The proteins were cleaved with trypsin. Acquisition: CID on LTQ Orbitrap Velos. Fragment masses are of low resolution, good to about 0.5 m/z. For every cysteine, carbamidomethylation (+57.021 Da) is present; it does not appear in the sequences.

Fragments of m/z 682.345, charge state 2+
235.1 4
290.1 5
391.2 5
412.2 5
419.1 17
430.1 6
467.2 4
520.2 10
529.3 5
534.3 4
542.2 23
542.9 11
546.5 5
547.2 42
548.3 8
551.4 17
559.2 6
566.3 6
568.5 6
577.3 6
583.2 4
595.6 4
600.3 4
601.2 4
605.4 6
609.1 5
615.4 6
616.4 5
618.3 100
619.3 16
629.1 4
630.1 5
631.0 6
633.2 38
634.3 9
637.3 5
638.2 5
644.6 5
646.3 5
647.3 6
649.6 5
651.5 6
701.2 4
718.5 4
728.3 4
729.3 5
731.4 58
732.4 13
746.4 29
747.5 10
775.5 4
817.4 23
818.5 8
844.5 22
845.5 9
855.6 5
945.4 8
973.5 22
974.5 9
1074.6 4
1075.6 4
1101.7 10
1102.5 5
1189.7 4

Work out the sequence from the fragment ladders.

Since the precursor at m/z 682.345 has charge 2+, its neutral mass is 1362.675 Da.

The y ions, taken from the C-terminus, build up from water plus a proton (19.018):
y2 290.1: +271.1 = a gap that may be D + R (this step gives no order)
y3 419.1: +129.0 = E
y4 547.2: +128.1 = K/Q
y5 618.3: +71.1 = A
y6 731.4: +113.1 = L/I
y7 844.5: +113.1 = L/I
y8 973.5: +129.0 = E
y9 1101.7: +128.2 = K/Q
From the final y ion to the whole peptide (MH+): 262.0 = a gap that may be D + F, or D + M(+15.99), or M + M, or V + Y (this step gives no order)

b ions, from the N-terminus, starting at a proton (1.007):
b 391.2: +390.2 = a gap, not read here
b 520.2: +129.0 = E
b 746.4: +226.2 = a gap that may be E + P, or L/I + L/I (this step gives no order)
b 817.4: +71.0 = A
b 945.4: +128.0 = K/Q
b 1074.6: +129.2 = E
b 1189.7: +115.1 = D
Between the last b ion and the whole peptide (MH+ - H2O): 156.0 = R

Sequence with mass gaps: [gap 262.0](K/Q)ELLA(K/Q)EDR. L stands for leucine or isoleucine, which have the same mass.

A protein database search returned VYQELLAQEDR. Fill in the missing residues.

- VY: calculated 262.132, observed 262.0
Its calculated mass is 1362.678 Da, and the precursor gives 1362.675.

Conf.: near certain
Annotated peaks: 618.3 [y5] | 731.4 [y6] | 547.2 [y4] | 633.2 [b5 or y10^2+] | 746.4 [b6] | 542.2 [y9-H2O^2+] | 817.4 [b7] | 973.5 [y8] | 844.5 [y7] | 551.4 [y9^2+] | 419.1 [y3] | 619.3 [y5 13C] | 732.4 [y6 13C] | 747.5 [b6 13C] | 520.2 [b4] | 1101.7 [y9] | 974.5 [y8 13C] | 845.5 [y7 13C] | 548.3 [y4 13C] | 818.5 [b7 13C] | 945.4 [b8] | 729.3 [b6-NH3] | 1102.5 [y9 13C] | 529.3 [y4-H2O] | 391.2 [b3] | 290.1 [y2] | 235.1 [a2] | 601.2 [y5-NH3] | 1074.6 [b9] | 600.3 [y5-H2O] | 1189.7 [b10] | 728.3 [b6-H2O]